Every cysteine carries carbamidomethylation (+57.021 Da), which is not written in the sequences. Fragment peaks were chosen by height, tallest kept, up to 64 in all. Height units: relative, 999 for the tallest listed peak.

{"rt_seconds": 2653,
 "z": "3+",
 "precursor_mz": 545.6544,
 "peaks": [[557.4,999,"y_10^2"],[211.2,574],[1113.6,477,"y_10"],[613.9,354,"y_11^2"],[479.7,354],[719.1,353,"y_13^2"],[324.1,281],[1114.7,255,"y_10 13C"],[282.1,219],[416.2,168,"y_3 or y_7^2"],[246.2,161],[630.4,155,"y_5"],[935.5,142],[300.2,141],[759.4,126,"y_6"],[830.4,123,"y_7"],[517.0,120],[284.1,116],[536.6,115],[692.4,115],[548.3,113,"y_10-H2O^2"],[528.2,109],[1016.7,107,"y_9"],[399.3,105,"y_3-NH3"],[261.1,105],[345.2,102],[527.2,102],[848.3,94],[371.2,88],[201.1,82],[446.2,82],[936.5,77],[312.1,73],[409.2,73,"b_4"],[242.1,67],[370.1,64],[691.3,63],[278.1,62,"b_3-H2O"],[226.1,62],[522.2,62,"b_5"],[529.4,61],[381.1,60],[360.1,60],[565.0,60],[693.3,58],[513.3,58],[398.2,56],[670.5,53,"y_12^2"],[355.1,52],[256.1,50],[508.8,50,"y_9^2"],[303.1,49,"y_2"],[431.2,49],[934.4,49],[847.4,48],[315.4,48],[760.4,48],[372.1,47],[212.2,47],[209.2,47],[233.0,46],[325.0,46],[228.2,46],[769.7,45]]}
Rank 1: PTPLLPGEAETILKR
Confidence in the match: almost certain, 99%
Not ruled out: none in contention
Formula: C74H127N19O22
Precursor mass error: +0.6 ppm
Matched intensity: 45%
Cleavages seen: 9 of 14
Protein: Transcription termination/antitermination protein NusG (nusG, Q06795)
Position in protein: 98-112
Species: Bacillus subtilis
Precursor neutral mass: 1633.941 Da
Residues the ladder does not order: P1-T2, G7-E8, T11-L13, K14-R15

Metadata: The specimen is from Bacillus subtilis subsp. subtilis NCIB 3610 = ATCC 6051 = DSM 10. Enzyme: trypsin. MS2 fragmentation method: HCD. MS2 resolution: low (0.5 m/z tolerance).